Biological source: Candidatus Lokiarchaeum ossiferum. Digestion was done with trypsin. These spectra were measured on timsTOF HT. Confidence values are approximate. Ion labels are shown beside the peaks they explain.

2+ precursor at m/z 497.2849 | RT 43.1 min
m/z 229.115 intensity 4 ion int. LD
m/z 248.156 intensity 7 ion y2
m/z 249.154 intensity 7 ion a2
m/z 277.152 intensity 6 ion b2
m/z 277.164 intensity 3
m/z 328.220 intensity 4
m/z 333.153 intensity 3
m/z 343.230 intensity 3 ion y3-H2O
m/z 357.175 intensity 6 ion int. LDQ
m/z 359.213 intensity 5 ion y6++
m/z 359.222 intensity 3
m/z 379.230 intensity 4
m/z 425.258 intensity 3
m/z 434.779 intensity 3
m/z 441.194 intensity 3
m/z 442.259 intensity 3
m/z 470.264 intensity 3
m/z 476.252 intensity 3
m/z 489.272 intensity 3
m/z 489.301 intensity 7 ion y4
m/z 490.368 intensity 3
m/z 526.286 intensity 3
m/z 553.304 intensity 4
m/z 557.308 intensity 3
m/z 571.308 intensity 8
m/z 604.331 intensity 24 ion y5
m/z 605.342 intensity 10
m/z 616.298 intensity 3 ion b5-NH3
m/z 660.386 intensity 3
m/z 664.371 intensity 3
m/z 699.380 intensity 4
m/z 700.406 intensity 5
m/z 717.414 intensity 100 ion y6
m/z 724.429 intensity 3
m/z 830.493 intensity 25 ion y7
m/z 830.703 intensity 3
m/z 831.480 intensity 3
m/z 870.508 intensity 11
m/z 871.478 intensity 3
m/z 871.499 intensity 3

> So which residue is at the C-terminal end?
Lysine, i.e. K.

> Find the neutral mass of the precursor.
992.555 Da, which is the difference m/z − 1.00728 multiplied by 2.

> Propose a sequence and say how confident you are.
YLLDQLTK (0.99)

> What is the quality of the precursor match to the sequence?
The expected m/z is 497.2844, making the error +1.0 ppm.